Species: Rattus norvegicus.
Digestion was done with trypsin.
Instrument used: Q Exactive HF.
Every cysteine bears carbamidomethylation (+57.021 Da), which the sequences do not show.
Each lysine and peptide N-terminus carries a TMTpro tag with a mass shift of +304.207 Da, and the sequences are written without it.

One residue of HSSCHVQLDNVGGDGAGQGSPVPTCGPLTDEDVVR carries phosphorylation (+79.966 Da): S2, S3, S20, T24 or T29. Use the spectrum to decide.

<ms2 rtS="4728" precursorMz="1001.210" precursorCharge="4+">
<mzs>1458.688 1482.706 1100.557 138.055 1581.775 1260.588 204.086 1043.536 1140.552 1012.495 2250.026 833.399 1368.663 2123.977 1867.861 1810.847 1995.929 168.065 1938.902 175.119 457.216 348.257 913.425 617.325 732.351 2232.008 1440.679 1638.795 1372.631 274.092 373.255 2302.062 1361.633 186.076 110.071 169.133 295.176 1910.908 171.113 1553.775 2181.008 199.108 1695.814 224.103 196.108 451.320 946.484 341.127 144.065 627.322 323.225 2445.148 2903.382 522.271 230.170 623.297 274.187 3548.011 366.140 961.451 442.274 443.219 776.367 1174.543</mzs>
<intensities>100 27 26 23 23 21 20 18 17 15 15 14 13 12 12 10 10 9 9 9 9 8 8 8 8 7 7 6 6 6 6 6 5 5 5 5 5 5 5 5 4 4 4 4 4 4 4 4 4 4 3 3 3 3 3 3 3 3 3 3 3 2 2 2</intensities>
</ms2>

The position is S20, as in HSSCHVQLDNVGGDGAGQGS[+79.9663]PVPTCGPLTDEDVVR. The assignment to S20 agrees with y12 at 1361.633 and y13 at 1458.688, while the assignment to T24 does not. It is S20, and not T29, that fits y10 at 1100.557, y11 at 1260.588 and y13 at 1458.688. The site that agrees with b7 at 1140.552, b10 at 1482.706 and b11 at 1581.775 is S20 and not S3.

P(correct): 0.99
Annotation: y1 175.119, y2 274.187, y3 373.255, y5 617.325, y6 732.351, y7 833.399, y8 946.484, y9 1043.536, y9++ 522.271, y10 1100.557, y11 1260.588, y12 1361.633, y13 1458.688, b1 442.274, b4 776.367, b5 913.425, b5++ 457.216, b6 1012.495, b7 1140.552, b8++ 627.322, b9 1368.663, b10 1482.706, b11 1581.775, b12 1638.795, b13 1695.814, b14 1810.847, b15 1867.861, b15+++ 623.297, b16 1938.902, b17 1995.929, b18 2123.977, b19 2181.008, y13-H2O 1440.679, b20-H3PO4 2250.026, a11 1553.775, a16 1910.908, int. PT-CO 171.113, int. PT 199.108, imm. H 110.071